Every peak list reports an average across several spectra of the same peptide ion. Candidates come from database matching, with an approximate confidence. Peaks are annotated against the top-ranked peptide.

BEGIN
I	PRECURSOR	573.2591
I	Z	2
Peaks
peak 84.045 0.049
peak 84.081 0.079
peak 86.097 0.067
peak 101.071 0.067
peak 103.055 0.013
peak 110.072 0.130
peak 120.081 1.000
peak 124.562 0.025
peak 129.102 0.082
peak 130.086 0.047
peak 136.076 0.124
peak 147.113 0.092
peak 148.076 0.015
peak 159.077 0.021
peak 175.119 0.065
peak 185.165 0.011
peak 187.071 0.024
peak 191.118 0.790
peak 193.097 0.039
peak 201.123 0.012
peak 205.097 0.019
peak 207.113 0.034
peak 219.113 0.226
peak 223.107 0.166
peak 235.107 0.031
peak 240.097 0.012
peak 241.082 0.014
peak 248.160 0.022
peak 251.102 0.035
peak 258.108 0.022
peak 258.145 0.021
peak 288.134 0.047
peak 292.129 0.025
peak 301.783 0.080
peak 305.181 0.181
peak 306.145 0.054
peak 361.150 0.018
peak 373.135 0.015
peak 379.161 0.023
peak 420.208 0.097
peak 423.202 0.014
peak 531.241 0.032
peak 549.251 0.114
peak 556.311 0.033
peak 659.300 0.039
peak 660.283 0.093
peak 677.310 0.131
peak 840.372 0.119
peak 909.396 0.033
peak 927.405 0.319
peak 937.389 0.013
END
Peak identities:
y1	147.113
y2	248.160
y3	305.181
y4	420.208
y5	549.251
y6	677.310
y7	840.372
y8	927.405
b2	219.113
b3	306.145
y1-H2O	129.102
y1-NH3	130.086
y5-H2O	531.241
y6-H2O	659.300
y6-NH3	660.283
y8-H2O	909.396
b3-H2O	288.134
a2	191.118
int GT	159.077
int FS-CO	207.113
int SY-CO	223.107
int FS	235.107
int QE-H2O	240.097
int SY	251.102
int QE	258.108
int YQ	292.129
int SYQ-H2O	361.150
int QED	373.135
int SYQ	379.161
imm E-H2O	84.045
imm K-NH3	84.081
imm Q	101.071
imm F	120.081
imm Y	136.076
Leading candidate: AFSYQEDGTK
ID confidence: confident
Mods: none
Monoisotopic mass: 1144.5037 Da
Intensity explained: 88%
From protein: Uncharacterized acetyltransferase YdcK (ydcK, P76100)
Protein's organism: Escherichia coli
Residues whose order the peaks leave open: A1-F2

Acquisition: The biological source of the sample is Escherichia coli. Ions fragmented via HCD.